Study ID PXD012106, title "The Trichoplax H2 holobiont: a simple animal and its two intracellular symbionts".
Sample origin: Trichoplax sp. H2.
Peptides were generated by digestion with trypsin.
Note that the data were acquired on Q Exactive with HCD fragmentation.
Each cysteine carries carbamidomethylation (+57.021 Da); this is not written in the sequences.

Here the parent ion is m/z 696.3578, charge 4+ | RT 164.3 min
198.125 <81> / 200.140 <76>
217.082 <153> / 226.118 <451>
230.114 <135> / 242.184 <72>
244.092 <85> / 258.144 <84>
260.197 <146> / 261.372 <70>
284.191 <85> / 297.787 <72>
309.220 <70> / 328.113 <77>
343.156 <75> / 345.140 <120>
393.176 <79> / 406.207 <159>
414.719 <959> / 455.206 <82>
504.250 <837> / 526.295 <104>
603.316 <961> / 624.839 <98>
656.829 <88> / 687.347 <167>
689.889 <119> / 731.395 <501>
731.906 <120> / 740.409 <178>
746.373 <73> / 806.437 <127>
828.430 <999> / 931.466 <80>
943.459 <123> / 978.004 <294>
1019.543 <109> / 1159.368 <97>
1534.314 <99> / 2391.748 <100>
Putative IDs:
#1 KETNTIILHASGLTMTQDPQVTNNR: 90%
Modified residues: none
Elemental formula: C116H196N36O41S
Bond coverage: 7 of 24
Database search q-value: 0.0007
Source protein: Aminopeptidase (TRIADDRAFT_63531, B3RHX6)
Precursor neutral mass: 2781.402 Da
Order not shown by the fragments: K1-E2, T3-L13, M15-Q17, P19-Q20, T22-R25
Fragment matches:
198.125 <81> = int(PQ-CO) / 200.140 <76> = ?
217.082 <153> = ? / 226.118 <451> = int(PQ)
230.114 <135> = int(TQ) / 242.184 <72> = ?
244.092 <85> = int(QD) / 258.144 <84> = b2+
260.197 <146> = ? / 261.372 <70> = ?
284.191 <85> = ? / 297.787 <72> = ?
309.220 <70> = ? / 328.113 <77> = ?
343.156 <75> = ? / 345.140 <120> = int(ETN)
393.176 <79> = ? / 406.207 <159> = y7-NH3++
414.719 <959> = y7++ / 455.206 <82> = ?
504.250 <837> = y4+ / 526.295 <104> = ?
603.316 <961> = y5+ / 624.839 <98> = b12-NH3++
656.829 <88> = ? / 687.347 <167> = ?
689.889 <119> = b13++ / 731.395 <501> = b14-H2O++
731.906 <120> = b14-NH3++ / 740.409 <178> = b14++
746.373 <73> = ? / 806.437 <127> = ?
828.430 <999> = y7+ / 931.466 <80> = ?
943.459 <123> = y8+ / 978.004 <294> = b18++
1019.543 <109> = ? / 1159.368 <97> = ?
1534.314 <99> = ? / 2391.748 <100> = ?